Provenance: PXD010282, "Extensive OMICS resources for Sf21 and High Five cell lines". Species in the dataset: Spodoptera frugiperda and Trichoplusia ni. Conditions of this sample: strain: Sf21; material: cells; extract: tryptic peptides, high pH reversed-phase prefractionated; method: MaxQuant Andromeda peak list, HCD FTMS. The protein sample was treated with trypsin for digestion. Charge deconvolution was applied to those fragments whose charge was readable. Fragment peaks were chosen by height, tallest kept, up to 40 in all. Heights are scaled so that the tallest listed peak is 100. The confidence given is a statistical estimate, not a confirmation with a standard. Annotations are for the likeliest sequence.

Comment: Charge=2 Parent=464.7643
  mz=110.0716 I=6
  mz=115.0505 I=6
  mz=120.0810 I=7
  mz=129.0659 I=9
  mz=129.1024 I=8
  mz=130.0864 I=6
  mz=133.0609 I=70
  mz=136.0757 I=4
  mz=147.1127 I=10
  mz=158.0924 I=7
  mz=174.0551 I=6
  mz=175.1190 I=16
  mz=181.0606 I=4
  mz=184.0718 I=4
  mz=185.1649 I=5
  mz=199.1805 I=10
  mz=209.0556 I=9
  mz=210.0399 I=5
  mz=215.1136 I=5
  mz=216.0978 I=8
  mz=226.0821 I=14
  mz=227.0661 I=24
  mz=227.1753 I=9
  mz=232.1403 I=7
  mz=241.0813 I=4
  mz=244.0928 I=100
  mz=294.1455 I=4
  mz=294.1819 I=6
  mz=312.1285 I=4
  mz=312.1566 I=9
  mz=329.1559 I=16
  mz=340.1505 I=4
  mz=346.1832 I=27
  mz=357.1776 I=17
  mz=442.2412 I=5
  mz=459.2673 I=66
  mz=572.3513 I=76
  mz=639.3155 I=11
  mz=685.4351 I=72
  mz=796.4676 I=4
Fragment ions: 158.0924: y1-NH3, 175.1190: y1, 199.1805: internal LL-CO, 215.1136: y2-NH3, 216.0978: a2, 226.0821: b2-H2O, 227.0661: b2-NH3, 227.1753: internal LL, 232.1403: y2, 244.0928: b2, 329.1559: y3-NH3, 340.1505: b3-NH3, 346.1832: y3, 357.1776: b3, 442.2412: y4-NH3, 459.2673: y4, 572.3513: y5, 685.4351: y6, 796.4676: y7-NH3
Proposed sequence: DQLLINGR, almost certain
Molecular formula: C39H69N13O13
Precursor mass error: +0.3 ppm
Share of listed intensity explained: 71%
Order not fixed by the main ion series: D1-Q2